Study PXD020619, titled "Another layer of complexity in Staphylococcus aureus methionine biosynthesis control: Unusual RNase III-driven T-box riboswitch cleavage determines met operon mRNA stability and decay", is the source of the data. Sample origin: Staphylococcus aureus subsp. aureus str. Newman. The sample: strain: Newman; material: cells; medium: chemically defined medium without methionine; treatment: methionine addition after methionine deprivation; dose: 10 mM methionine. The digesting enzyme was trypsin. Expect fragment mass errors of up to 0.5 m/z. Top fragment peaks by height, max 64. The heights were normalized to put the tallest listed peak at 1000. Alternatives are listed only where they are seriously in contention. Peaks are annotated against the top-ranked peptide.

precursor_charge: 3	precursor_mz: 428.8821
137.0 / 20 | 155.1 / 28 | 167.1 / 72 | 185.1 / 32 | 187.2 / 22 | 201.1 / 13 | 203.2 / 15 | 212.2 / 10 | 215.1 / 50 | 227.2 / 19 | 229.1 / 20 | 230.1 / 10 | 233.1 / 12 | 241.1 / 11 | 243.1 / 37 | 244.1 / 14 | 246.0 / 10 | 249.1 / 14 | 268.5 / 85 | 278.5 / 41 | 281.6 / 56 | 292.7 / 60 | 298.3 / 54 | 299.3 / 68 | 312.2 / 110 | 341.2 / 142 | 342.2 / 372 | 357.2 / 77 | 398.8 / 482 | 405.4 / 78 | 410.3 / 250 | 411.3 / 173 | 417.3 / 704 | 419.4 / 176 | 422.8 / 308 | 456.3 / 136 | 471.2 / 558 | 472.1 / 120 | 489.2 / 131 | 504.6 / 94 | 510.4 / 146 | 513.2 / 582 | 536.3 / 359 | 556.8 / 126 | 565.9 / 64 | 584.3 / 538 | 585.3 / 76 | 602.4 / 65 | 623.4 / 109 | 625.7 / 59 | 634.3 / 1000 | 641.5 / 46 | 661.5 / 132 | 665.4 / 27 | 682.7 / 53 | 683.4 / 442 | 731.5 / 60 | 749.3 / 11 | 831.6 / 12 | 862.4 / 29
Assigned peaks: 155.1 y1 +K(+8) | 405.4 y3 +HL | 536.3 y4 +M | 683.4 y5 +F | 342.2 y5++ | 398.8 y6++ +L | 456.3 y7++ +D | 513.2 y8++ +N | 489.2 b4 | 602.4 b5 +L | 749.3 b6 +F | 565.9 b9++ +MHL | 243.1 b2-NH3 | 357.2 b3-NH3 | 471.2 b4-H2O | 584.3 b5-H2O | 292.7 b5-H2O++ | 862.4 b7-H2O | 556.8 b9-H2O++ | 472.1 b4-H2O M+1
Top candidate: QMNDLFMHLK(+8)
Posterior probability: 0.99
Alternatives: none
Molecular formula: C50[13C]6H89N13[15N]2O15S2 | Mass error: -0.1 ppm | Intensity explained: 50% | Protein: Uncharacterized protein (NWMN_1244, A0A0H3K8I0) | Residues: 47-56 | Taxon: Staphylococcus aureus | Observed mass: 1283.624 Da | Order not shown by the fragments: Q1-M2, H8-L9